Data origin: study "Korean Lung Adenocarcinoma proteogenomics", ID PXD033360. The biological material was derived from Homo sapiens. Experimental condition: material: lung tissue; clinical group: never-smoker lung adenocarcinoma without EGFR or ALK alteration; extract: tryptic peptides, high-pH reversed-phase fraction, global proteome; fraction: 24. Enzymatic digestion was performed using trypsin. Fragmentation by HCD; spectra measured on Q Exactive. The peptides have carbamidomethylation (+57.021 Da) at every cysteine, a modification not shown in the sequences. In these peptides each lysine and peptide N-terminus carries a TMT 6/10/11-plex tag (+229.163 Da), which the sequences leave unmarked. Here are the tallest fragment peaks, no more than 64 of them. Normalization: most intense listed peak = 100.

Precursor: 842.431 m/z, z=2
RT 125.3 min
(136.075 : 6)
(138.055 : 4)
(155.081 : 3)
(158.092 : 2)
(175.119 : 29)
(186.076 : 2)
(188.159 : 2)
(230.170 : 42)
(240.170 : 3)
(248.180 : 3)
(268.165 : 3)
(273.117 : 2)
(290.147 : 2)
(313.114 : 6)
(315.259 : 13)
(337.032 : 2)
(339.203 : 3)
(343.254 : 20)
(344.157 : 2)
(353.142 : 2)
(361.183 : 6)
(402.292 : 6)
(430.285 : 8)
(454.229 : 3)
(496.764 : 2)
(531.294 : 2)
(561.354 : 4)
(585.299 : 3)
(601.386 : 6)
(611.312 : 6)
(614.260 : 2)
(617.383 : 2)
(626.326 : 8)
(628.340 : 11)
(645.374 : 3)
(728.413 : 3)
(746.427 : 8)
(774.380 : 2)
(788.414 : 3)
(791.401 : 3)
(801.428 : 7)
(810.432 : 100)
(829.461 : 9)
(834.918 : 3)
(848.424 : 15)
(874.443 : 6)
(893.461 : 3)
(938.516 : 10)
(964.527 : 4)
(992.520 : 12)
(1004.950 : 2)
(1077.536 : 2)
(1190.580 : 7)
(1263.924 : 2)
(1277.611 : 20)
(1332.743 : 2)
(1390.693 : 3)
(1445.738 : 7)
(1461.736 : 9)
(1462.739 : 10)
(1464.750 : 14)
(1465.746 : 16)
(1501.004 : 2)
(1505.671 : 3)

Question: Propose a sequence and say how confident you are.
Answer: LSGGTTM[+15.9949]YPGIADR
Certainty: 99%

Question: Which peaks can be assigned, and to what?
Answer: 136.075 = imm Y | 158.092 = y1-NH3 | 175.119 = y1 | 230.170 = tag ion | 268.165 = int. PGI | 273.117 = y2-NH3 | 290.147 = y2 | 315.259 = a1 | 339.203 = int. PGIA | 343.254 = b1 | 344.157 = y3-NH3 | 361.183 = y3 | 402.292 = a2 | 430.285 = b2 | 454.229 = int. PGIAD | 531.294 = y5 | 611.312 = y6-NH3 | 617.383 = a5 | 628.340 = y6 | 645.374 = b5 | 728.413 = b6-H2O | 746.427 = b6 | 774.380 = y7-NH3 | 791.401 = y7 | 810.432 = p-CH4SO^2+ | 829.461 = b7-CH4SO | 874.443 = y8-CH4SO | 893.461 = b7 | 992.520 = b8-CH4SO | 1190.580 = y12-CH4SO | 1277.611 = y13-CH4SO | 1445.738 = b13-CH4SO

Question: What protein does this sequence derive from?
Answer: Actin, cytoplasmic 2 (ACTG1, P63261), residues 299 to 312 (shared; other genes: 4).

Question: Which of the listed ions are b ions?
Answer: b1, b2, b5, b6 and b7.

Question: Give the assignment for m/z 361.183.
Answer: m/z 361.183 represents y3, namely the last 3 residues (ADR), charge 1+.

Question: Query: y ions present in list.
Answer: y1, y2, y3, y5, y6 and y7.